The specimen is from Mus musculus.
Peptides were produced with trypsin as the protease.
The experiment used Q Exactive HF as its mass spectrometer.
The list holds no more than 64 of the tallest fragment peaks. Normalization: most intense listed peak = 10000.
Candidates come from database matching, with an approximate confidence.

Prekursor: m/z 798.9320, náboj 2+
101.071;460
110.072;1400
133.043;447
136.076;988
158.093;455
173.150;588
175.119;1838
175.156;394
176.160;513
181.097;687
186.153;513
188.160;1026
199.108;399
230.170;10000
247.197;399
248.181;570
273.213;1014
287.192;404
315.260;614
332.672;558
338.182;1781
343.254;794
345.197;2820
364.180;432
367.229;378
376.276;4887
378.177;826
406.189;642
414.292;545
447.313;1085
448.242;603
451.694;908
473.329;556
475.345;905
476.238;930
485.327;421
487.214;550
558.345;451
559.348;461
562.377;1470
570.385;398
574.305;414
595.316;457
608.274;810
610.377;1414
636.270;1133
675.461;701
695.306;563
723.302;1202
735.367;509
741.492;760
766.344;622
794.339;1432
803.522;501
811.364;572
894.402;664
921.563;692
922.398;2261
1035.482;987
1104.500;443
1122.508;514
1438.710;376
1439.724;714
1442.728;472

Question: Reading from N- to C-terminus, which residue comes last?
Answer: That is lysine (K).

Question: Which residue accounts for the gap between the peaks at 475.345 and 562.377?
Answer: Gap 87.032: serine (S), residue mass 87.032.

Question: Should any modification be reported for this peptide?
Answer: Yes, this peptide has a TMT 6/10/11-plex tag on the N-terminus, carbamidomethylation on C3 and a TMT 6/10/11-plex tag on K10.

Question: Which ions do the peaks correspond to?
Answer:
| m/z | ion |
|---|---|
| 101.07 | Q immonium |
| 133.04 | C(cam) immonium |
| 230.17 | cleaved tag |
| 345.20 | b1+ |
| 376.28 | y1+ |
| 448.24 | a2+ |
| 475.35 | y2+ |
| 476.24 | b2+ |
| 562.38 | y3+ |
| 608.27 | a3+ |
| 636.27 | b3+ |
| 675.46 | y4+ |
| 695.31 | a4+ |
| 723.30 | b4+ |
| 766.34 | a5+ |
| 794.34 | b5+ |
| 803.52 | y5+ |
| 894.40 | a6+ |
| 922.40 | b6+ |
| 1035.48 | b7+ |
| 1104.50 | b8-H2O+ |
| 1122.51 | b8+ |

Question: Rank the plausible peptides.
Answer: (tmt)-DMC(cam)SAQLSVK(tmt)
Conf.: 99%

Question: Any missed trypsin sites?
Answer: Missed sites: 0.

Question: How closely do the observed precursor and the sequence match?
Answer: The computed m/z is 798.9281; the error is therefore +4.9 ppm.